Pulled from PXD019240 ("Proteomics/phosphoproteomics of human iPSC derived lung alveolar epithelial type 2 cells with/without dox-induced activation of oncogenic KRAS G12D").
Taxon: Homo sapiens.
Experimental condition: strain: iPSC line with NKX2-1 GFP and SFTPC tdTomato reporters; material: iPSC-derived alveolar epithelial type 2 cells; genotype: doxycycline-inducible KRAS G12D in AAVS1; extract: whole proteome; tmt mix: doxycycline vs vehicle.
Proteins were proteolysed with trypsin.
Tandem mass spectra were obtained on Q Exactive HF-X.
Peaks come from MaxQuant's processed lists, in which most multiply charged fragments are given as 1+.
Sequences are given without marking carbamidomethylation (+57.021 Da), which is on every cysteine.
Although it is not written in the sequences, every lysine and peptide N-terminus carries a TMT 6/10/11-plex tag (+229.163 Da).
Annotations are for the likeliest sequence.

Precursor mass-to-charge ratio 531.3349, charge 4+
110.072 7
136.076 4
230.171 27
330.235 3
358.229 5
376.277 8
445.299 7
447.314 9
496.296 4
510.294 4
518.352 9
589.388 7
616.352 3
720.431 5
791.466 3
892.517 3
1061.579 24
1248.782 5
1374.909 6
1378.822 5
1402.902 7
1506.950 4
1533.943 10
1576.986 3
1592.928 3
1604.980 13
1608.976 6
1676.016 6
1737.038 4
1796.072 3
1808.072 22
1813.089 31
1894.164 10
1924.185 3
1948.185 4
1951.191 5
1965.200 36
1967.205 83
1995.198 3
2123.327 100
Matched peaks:
cleaved tag	230.171
a1	330.235
b1	358.229
y1	376.277
y2	447.314
y3	518.352
y4	589.388
y5	720.431
y6	791.466
y7	892.517
a7	1374.909
b7	1402.902
b8	1533.943
a9	1576.986
b9	1604.980
b10	1676.016
Leading candidate: QASKKTAMAAAK, probability 0.99
Modified residues: only the fixed ones
Error: -0.5 ppm
Protein match: Large ribosomal subunit protein eL24 (RPL24, P83731)
Location: 120-131
Protein's organism: Homo sapiens
Measured neutral mass: 2121.310 Da
Order taken from the database: A2-K5